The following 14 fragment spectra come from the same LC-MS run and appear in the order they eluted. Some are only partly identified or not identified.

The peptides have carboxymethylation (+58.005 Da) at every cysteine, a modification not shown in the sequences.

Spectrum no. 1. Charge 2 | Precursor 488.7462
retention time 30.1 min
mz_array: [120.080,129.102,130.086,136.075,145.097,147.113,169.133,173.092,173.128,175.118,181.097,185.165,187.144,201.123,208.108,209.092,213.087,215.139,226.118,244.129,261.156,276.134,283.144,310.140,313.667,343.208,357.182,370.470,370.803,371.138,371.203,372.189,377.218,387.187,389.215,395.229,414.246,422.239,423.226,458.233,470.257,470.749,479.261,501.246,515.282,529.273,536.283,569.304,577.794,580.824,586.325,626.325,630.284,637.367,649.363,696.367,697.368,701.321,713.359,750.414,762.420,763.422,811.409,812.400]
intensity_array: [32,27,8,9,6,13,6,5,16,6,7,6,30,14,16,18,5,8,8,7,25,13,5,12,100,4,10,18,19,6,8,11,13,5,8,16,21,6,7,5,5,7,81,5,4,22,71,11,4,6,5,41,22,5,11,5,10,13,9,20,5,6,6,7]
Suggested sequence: KFDGAEGPR
Confidence: 90%
Lower-ranked matches: none close
Elemental formula: C42H65N13O14; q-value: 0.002; Stretches of unproven order: K1-F2, D3-G4, E6-P8
What each peak is:
y1 +R: 175.118
y4 +EGP: 458.233
y5 +A: 529.273
y7 +DG: 701.321
b5-H2O: 501.246
b6-H2O: 630.284
Imm-F: 120.080

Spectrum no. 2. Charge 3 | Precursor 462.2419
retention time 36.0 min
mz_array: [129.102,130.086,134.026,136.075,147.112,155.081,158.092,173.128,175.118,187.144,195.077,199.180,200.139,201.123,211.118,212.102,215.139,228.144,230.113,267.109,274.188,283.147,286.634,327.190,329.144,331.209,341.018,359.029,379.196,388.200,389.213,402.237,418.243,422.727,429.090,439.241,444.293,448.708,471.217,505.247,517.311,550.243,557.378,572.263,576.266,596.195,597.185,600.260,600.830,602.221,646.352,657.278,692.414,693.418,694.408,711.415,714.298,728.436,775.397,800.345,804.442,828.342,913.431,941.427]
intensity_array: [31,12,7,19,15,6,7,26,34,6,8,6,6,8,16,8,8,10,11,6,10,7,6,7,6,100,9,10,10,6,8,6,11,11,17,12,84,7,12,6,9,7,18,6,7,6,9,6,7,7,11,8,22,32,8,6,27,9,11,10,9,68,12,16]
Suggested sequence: ARPNCGGNLLGVR
Confidence: 99%
Lower-ranked matches: none close
Elemental formula: C56H97N21O18S; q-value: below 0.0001; Stretches of unproven order: A1-R2, P3-N4
What each peak is:
y1 +R: 175.118
y2 +V: 274.188
y3 +G: 331.209
y4 +L: 444.293
y5 +L: 557.378
y7 +GN: 728.436
b2 +AR: 228.144
b4 +PN: 439.241
b5 +C: 600.260
b6 +G: 657.278
b6++: 329.144
b7 +G: 714.298
b8 +N: 828.342
b9 +L: 941.427
b9++: 471.217
y1-NH3: 158.092
y7-NH3: 711.415
b2-NH3: 211.118
a5: 572.263
a8: 800.345
a9: 913.431
int(PN): 212.102

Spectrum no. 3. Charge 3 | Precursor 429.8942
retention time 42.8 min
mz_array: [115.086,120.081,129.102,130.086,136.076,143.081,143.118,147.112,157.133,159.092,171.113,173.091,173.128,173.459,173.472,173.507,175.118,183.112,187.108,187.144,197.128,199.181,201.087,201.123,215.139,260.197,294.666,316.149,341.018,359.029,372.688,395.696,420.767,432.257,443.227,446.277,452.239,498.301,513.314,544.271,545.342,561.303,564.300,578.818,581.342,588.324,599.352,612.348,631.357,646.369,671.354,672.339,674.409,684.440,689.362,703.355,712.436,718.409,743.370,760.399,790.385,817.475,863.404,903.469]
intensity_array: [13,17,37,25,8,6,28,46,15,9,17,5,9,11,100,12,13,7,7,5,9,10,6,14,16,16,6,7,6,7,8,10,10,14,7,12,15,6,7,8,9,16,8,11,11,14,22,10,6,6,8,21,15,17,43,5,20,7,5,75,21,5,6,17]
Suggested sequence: AAEILSDHIYR
Confidence: 99%
Lower-ranked matches: none close
Elemental formula: C57H90N16O18; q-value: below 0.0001; Stretches of unproven order: E3-I4, H8-Y10
What each peak is:
y1 +R: 175.118
y4 +HIY: 588.324
y4++: 294.666
y5 +D: 703.355
y6 +S: 790.385
y6++: 395.696
y7 +L: 903.469
y7++: 452.239
b2 +AA: 143.081
y7-H2O++: 443.227
y9-H2O++: 564.300
a2: 115.086
Imm-Y: 136.076

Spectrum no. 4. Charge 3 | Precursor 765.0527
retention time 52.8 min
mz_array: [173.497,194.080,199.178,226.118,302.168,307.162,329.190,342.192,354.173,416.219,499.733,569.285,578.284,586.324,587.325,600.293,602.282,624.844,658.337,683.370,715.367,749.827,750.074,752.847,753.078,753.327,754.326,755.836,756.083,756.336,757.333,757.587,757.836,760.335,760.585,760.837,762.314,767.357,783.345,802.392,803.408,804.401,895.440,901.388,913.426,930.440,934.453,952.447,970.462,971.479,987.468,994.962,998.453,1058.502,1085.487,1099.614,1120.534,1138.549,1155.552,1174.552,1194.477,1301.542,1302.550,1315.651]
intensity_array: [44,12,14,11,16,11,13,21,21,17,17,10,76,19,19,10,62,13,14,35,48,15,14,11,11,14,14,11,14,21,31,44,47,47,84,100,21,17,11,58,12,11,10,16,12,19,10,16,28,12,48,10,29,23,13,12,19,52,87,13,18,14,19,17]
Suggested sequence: LGPVSAEGTTGPAPAGQSLGESGPR
Confidence: 90%
Lower-ranked matches: none close
Elemental formula: C96H157N29O36; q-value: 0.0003; Stretches of unproven order: L1-A13, G20-E21, G23-R25
What each peak is:
y3 +GPR: 329.190
y4 +S: 416.219
y6 +GE: 602.282
y7 +L: 715.367
y8 +S: 802.392
y9 +Q: 930.440
y10 +G: 987.468
y11 +A: 1058.502
y12 +P: 1155.552
y12++: 578.284
y9-NH3: 913.426
y10-NH3: 970.462
y12-NH3: 1138.549
y12-H2O++: 569.285
b10-H2O: 895.440
b11-H2O: 952.447
b13-H2O: 1120.534
int(GPA): 226.118
int(PAGQ): 354.173

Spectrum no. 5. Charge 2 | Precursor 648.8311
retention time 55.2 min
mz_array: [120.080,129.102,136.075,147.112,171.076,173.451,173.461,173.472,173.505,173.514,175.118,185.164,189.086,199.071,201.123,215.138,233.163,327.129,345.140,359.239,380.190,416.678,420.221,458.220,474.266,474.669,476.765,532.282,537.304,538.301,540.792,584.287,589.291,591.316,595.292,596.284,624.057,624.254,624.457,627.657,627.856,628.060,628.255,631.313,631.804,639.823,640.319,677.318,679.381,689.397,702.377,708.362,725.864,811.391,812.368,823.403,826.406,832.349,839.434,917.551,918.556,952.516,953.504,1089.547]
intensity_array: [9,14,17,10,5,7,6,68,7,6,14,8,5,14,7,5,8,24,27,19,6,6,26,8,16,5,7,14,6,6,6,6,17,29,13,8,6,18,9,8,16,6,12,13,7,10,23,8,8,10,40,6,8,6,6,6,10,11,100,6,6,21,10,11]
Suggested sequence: DTQIHLDDALR
Confidence: 35%
Lower-ranked matches: DTQLHLDDAIR, probability 30%; DTQLHLDDALR, probability 30%
What each peak is under the best match:
y1 +R: 175.118
y3 +AL: 359.239
y4 +D: 474.266
y5 +D: 589.291
y6 +L: 702.377
y7 +H: 839.434
y7++: 420.221
y8 +I: 952.516
y8++: 476.765
y9++ +Q: 540.792
y10++ +T: 591.316
b3 +DTQ: 345.140
b4 +I: 458.220
b6 +HL: 708.362
b7 +D: 823.403
y9-NH3++: 532.282
b2-H2O: 199.071
b3-H2O: 327.129
a2: 189.086
precursor-H2O++: 639.823
precursor-NH3++: 640.319

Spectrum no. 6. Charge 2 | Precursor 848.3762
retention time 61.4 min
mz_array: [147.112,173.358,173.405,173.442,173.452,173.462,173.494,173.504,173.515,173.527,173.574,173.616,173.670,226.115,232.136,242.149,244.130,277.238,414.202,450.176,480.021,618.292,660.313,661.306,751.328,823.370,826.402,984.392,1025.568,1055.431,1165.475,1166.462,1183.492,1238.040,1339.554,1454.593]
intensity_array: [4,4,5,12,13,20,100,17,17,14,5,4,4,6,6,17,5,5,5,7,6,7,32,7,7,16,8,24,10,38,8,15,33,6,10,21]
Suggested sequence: LQDGVQACYPIGCGR
Confidence: 99%
Lower-ranked matches: none close
Elemental formula: C70H110N20O25S2; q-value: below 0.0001; Stretches of unproven order: L1-Q2, P10-I11, G12-C13, G14-R15
What each peak is:
y2 +GR: 232.136
y4 +GC: 450.176
y6 +PI: 660.313
y7 +Y: 823.370
y8 +C: 984.392
y9 +A: 1055.431
y10 +Q: 1183.492
y12 +GV: 1339.554
y13 +D: 1454.593
b2 +LQ: 242.149
b4 +DG: 414.202
y10-NH3: 1166.462

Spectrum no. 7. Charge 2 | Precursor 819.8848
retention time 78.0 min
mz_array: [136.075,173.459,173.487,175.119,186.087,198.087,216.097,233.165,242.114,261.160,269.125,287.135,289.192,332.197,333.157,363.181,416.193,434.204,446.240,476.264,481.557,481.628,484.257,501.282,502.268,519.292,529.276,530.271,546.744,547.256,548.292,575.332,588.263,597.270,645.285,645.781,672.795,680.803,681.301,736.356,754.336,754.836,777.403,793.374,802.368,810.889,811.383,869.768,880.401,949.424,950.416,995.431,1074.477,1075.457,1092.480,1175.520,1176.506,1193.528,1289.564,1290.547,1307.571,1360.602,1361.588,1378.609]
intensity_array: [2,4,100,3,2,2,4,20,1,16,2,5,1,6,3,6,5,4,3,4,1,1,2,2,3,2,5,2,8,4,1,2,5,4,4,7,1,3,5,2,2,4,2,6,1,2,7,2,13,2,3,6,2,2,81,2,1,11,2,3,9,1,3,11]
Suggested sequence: IFANTPDSGCVLGMR
Confidence: 99%
Lower-ranked matches: none close
Elemental formula: C69H111N19O23S2; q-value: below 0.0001; Stretches of unproven order: I1-F2, G13-M14
What each peak is:
y1 +R: 175.119
y3 +GM: 363.181
y4 +L: 476.264
y5 +V: 575.332
y6 +C: 736.356
y7 +G: 793.374
y8 +S: 880.401
y9 +D: 995.431
y10 +P: 1092.480
y10++: 546.744
y11 +T: 1193.528
y11++: 597.270
y12 +N: 1307.571
y13 +A: 1378.609
b2 +IF: 261.160
b3 +A: 332.197
b4 +N: 446.240
y10-H2O: 1074.477
y10-NH3: 1075.457
y11-H2O: 1175.520
y11-NH3: 1176.506
y11-H2O++: 588.263
y12-H2O: 1289.564
y12-NH3: 1290.547
y12-H2O++: 645.285
y12-NH3++: 645.781
y13-H2O: 1360.602
y13-NH3: 1361.588
y13-H2O++: 680.803
y13-NH3++: 681.301
y14-H2O++: 754.336
y14-NH3++: 754.836
b5-H2O: 529.276
a2: 233.165
int(AN): 186.087
int(NT-H2O): 198.087
int(NT): 216.097
int(ANT-H2O): 269.125
int(ANT): 287.135
int(FAN): 333.157
int(FANT): 434.204

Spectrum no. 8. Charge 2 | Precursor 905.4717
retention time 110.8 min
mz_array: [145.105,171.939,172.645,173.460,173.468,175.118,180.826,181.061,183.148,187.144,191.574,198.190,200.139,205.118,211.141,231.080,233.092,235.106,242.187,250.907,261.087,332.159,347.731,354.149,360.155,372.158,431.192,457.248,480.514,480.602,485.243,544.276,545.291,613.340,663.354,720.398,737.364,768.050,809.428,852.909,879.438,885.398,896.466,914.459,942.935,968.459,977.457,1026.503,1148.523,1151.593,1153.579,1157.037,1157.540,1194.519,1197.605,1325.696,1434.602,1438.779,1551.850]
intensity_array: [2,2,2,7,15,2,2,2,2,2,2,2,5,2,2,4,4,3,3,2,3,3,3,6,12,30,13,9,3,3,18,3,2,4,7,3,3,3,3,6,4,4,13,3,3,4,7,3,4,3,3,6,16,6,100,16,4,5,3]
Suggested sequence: CPLLKPWALTFSYGR
Confidence: 90%
Lower-ranked matches: none close
Elemental formula: C86H128N20O21S; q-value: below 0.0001; Stretches of unproven order: C1-P2, P6-W7, A8-G14
What each peak is:
y1 +R: 175.118
y8: 914.459
y10 +PW: 1197.605
y11 +K: 1325.696
y11++: 663.354
y12 +L: 1438.779
y13 +L: 1551.850
b3 +CPL: 372.158
b4 +L: 485.243
b5 +K: 613.340
b7 +PW: 896.466
b3-H2O: 354.149
b7-NH3: 879.438
a2: 231.080
a4: 457.248
int(PL-CO): 183.148
int(PL): 211.141
int(FS): 235.106
int(LK): 242.187

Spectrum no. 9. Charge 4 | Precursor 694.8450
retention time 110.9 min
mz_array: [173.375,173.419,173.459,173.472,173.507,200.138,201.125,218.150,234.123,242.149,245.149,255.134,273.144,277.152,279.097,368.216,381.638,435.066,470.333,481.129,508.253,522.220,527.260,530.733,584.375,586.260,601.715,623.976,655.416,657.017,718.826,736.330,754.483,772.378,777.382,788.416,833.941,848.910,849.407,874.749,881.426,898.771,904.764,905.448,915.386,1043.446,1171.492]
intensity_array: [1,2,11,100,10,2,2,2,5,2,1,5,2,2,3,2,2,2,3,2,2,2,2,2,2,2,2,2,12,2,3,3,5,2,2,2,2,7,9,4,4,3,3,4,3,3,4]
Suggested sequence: IYEDHDAAQQLQGFYDQVANPLLK
Confidence: 90%
Lower-ranked matches: none close
Elemental formula: C125H186N32O40; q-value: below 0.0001; Stretches of unproven order: I1-Y2, E3-A8, L11-Q17, P21-K24
What each peak is:
y4: 470.333
y5 +N: 584.375
y6 +A: 655.416
y7 +V: 754.483
b2 +IY: 277.152
b8: 915.386
b9 +Q: 1043.446
b9++: 522.220
b10 +Q: 1171.492
b10++: 586.260

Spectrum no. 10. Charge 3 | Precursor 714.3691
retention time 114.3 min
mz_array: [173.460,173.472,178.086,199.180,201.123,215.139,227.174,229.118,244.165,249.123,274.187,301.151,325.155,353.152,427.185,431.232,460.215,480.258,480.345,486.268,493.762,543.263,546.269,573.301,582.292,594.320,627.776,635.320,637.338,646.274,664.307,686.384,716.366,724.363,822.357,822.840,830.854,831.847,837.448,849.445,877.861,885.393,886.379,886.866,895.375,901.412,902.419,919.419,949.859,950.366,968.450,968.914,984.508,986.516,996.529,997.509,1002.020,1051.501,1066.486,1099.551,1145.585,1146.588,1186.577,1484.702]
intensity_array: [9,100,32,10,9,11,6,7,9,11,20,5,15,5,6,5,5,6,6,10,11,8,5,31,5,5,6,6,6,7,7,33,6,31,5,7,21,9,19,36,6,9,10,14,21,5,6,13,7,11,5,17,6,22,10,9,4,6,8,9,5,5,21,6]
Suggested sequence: LLPSFVSSENAFYLSPDVR
Confidence: 90%
Lower-ranked matches: none close
Elemental formula: C99H149N23O30; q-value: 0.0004; Stretches of unproven order: P3-V6, S7-A11, P16-D17, V18-R19
What each peak is:
y2 +VR: 274.187
y4 +PD: 486.268
y5 +S: 573.301
y6 +L: 686.384
y7 +Y: 849.445
y13: 1484.702
b2 +LL: 227.174
b11: 1145.585
y10-H2O++: 582.292
a2: 199.180
int(PSFV): 431.232
b11 isotope: 1146.588

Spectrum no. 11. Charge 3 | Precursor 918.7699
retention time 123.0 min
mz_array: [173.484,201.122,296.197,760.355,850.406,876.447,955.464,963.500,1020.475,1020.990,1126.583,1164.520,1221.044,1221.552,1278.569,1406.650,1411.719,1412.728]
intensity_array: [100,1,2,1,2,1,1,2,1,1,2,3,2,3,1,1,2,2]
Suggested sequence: ISILCQENYIIQDGEEIVCKDGR
Confidence: 90%
Lower-ranked matches: none close
Elemental formula: C116H188N30O43S2; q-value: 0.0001; Stretches of unproven order: I1-S2, C5-E7, N8-I10, I11-Q12, D13-R23
What each peak is:
y11: 1278.569
y13++ +IQ: 760.355
y16++ +NYI: 955.464
y19++ +CQE: 1164.520
y20++ +L: 1221.044
b2 +IS: 201.122
b3-H2O: 296.197
y20++ isotope: 1221.552

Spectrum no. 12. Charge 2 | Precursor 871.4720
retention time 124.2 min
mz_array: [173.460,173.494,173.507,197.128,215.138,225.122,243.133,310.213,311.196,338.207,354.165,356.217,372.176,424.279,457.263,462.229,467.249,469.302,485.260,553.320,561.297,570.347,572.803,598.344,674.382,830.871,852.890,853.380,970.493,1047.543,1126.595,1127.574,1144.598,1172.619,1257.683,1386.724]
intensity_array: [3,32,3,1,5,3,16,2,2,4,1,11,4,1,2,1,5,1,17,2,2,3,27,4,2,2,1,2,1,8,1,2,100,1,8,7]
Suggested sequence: ELIELPPFEIVTGER
Confidence: 99%
Lower-ranked matches: none close
Elemental formula: C80H128N18O25; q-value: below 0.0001; Stretches of unproven order: E1-L2, P7-E9, T12-R15
What each peak is:
y4: 462.229
y5 +V: 561.297
y6 +I: 674.382
y9 +PFE: 1047.543
y10 +P: 1144.598
y10++: 572.803
y11 +L: 1257.683
y12 +E: 1386.724
b2 +EL: 243.133
b3 +I: 356.217
b4 +E: 485.260
b5 +L: 598.344
y10-H2O: 1126.595
y10-NH3: 1127.574
b2-H2O: 225.122
b3-H2O: 338.207
b4-H2O: 467.249
a2: 215.138
a4: 457.263
a5: 570.347
int(LIEL): 469.302

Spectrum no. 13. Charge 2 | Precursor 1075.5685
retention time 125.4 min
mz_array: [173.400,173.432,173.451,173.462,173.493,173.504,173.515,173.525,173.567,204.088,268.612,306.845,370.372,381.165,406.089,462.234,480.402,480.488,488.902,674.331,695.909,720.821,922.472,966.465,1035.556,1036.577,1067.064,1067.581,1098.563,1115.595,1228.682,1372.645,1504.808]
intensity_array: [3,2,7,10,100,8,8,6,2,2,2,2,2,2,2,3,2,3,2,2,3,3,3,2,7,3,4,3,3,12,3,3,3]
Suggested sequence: KIEFEQFLPMLQAISNNK
Confidence: 60%
Lower-ranked matches: other, probability 40%
What each peak is:
y4: 462.234
y10: 1115.595
y11 +L: 1228.682
b7: 922.472
b8 +L: 1035.556
b12: 1504.808
y10-NH3: 1098.563
precursor-NH3++: 1067.064

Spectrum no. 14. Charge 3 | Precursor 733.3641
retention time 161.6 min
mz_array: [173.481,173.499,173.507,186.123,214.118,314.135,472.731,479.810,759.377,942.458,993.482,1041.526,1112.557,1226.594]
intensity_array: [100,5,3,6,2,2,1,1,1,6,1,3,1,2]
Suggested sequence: NVPTDINFANAVSDALDFFK
Confidence: 90%
Lower-ranked matches: none close
Elemental formula: C100H148N24O32; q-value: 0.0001; Stretches of unproven order: N1-V2, P3-A9, S13-K20
What each peak is:
y8: 942.458
y9 +V: 1041.526
y10 +A: 1112.557
y11 +N: 1226.594
b2 +NV: 214.118
a2: 186.123

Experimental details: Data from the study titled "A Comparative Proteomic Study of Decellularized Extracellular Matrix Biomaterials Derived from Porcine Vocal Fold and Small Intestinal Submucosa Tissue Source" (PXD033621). Origin (species): Sus scrofa. The study compares the proteomes of decellularized extracellular matrix (dECM) biomaterials from two porcine tissue sources. Native vocal fold tissue, vocal fold dECM, and a commercial small intestinal submucosa dECM were each analysed in six runs. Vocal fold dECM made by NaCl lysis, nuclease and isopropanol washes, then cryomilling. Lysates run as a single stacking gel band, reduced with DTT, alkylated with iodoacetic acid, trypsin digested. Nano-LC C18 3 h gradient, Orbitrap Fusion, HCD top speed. Sample details: material: vocal fold; treatment: native (not decellularized). Protease: trypsin. The instrument in this experiment was Orbitrap Fusion.